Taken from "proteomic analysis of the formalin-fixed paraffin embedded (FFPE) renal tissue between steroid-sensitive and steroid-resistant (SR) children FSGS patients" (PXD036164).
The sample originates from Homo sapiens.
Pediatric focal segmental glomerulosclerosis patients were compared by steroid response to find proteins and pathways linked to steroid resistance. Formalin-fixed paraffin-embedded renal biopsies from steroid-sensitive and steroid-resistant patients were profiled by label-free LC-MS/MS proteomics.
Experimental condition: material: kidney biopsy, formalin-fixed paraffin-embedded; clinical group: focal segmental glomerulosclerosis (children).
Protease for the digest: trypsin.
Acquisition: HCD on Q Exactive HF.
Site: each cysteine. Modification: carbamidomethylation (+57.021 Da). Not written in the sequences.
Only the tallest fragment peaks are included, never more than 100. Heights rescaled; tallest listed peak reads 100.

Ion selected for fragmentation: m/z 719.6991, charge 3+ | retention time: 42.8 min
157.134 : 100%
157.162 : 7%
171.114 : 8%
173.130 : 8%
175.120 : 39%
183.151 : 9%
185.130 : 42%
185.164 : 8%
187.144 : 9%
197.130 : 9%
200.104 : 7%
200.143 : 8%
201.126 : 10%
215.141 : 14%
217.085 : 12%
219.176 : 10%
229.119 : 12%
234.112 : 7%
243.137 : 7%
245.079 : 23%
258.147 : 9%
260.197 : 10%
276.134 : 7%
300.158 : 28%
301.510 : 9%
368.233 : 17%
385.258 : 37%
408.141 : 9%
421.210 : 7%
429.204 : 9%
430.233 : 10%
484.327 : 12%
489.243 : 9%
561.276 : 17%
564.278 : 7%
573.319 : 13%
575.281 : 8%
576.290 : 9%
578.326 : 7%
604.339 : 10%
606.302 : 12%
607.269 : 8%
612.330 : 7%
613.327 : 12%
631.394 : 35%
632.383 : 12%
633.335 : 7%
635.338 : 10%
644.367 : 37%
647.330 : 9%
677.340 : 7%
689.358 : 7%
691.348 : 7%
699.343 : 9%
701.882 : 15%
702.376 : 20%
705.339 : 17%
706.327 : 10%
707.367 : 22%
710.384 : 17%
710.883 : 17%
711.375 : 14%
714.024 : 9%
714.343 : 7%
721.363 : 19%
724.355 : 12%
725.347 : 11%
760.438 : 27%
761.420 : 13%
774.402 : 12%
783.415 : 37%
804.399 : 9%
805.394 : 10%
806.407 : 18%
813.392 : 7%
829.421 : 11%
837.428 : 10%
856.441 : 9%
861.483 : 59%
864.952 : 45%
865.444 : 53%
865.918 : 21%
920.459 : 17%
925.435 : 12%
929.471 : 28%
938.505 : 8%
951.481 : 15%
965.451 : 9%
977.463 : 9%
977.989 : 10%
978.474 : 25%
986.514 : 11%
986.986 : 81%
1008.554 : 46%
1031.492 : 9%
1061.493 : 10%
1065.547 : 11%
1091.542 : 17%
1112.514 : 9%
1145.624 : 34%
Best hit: ALDEYYDK(+14.02)HFTEFVPLR [0.85]; alternatively none of these [0.15]
Modifications: methylation on K8; Calculated mass: 2156.0579 Da; Precursor error: +8.2 ppm; Backbone bonds with an ion: 14 of 16; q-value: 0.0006; Protein match: V-type proton ATPase catalytic subunit A (ATP6V1A, P38606); Position in protein: 460-476; Organism: Homo sapiens; Precursor neutral mass: 2156.075 Da
Peak annotations: a2 = 157.134 | y1 = 175.120 | b2 = 185.130 | VP internal = 197.130 | LD-CO internal = 201.126 | DE-CO internal = 217.085 | LD internal = 229.119 | DE internal = 245.079 | DK(+14.02) internal = 258.147 | b3 = 300.158 | y3-NH3 = 368.233 | y3 = 385.258 | DEY internal = 408.141 | YDK(+14.02) internal = 421.210 | b4 = 429.204 | y4 = 484.327 | y9^2+ = 573.319 | y5 = 631.394 | y10^2+ = 644.367 | y11^2+ = 701.882 | p-NH3^3+ = 714.024 | y6 = 760.438 | y12-H2O^2+ = 774.402 | y12^2+ = 783.415 | y13-NH3^2+ = 856.441 | y7 = 861.483 | y13^2+ = 864.952 | y14-H2O^2+ = 920.459 | y14^2+ = 929.471 | y15-H2O^2+ = 977.989 | y15-NH3^2+ = 978.474 | y15^2+ = 986.986 | y8 = 1008.554 | y9 = 1145.624